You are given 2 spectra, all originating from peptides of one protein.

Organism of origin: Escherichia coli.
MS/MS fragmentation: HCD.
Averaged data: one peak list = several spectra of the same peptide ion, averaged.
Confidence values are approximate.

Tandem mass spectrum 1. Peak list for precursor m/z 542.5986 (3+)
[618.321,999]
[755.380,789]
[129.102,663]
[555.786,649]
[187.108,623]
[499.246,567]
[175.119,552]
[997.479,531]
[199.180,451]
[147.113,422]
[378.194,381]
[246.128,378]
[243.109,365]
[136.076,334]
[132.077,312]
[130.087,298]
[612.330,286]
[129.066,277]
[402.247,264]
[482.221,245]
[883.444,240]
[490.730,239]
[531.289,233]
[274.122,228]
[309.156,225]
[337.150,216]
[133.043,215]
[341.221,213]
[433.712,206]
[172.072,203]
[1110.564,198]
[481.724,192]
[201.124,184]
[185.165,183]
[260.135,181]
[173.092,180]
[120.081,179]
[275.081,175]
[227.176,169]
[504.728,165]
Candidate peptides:
- AGNC[+57.0215]LINQHSEINR [firm, 99%]
Peak annotations:
  618.32 y5
  755.38 y6
  555.79 y9 2+
  499.25 y8 2+
  175.12 y1
  997.48 y8
  199.18 internal-LI-CO
  378.19 y6 2+
  246.13 internal-C[+57.0215]L-CO
  243.11 b3
  612.33 y10 2+
  129.07 b2
  402.25 y3
  883.44 y7
  490.73 y8-NH3 2+
  531.29 y4
  274.12 internal-C[+57.0215]L
  133.04 imm(C(cam))
  341.22 internal-LIN
  433.71 y7-NH3 2+
  172.07 internal-GN
  1110.56 y9
  275.08 internal-NC[+57.0215]
  227.18 internal-LI

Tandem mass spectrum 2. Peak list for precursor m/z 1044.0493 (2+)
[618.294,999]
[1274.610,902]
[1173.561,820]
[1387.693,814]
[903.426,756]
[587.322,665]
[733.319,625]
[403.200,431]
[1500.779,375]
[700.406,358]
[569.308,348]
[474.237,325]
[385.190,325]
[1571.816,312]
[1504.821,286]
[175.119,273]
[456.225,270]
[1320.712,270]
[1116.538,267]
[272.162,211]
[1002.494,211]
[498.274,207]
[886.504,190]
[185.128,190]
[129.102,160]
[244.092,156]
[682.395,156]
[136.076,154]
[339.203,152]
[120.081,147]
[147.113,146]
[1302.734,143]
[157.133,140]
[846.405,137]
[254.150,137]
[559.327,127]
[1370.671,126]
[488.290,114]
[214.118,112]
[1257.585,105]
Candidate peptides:
- AISMLAILTGNVGIN[+0.9840]GGNSGAR [firm, 99%]
Peak annotations:
  618.29 y7
  1274.61 y14
  1173.56 y13
  1387.69 y15
  903.43 y10
  587.32 b6
  733.32 y8
  403.20 b4
  1500.78 y16
  700.41 b7
  569.31 b6-H2O
  385.19 b4-H2O
  1571.82 y17
  175.12 y1
  1116.54 y12
  272.16 b3
  1002.49 y11
  498.27 b5-H2O
  185.13 b2
  682.40 b7-H2O
  157.13 a2
  846.41 y9
  254.15 b3-H2O
  559.33 a6
  1370.67 y15-NH3
  214.12 internal-NV
  1257.59 y14-NH3

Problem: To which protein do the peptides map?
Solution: Dimethyl sulfoxide reductase DmsA (dmsA, P18775).

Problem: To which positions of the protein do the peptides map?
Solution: AISMLAILTGNVGINGGNSGAR (400-421), AGNCLINQHSEINR (482-495).

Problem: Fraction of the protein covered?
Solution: 36 of 814 residues covered (4%).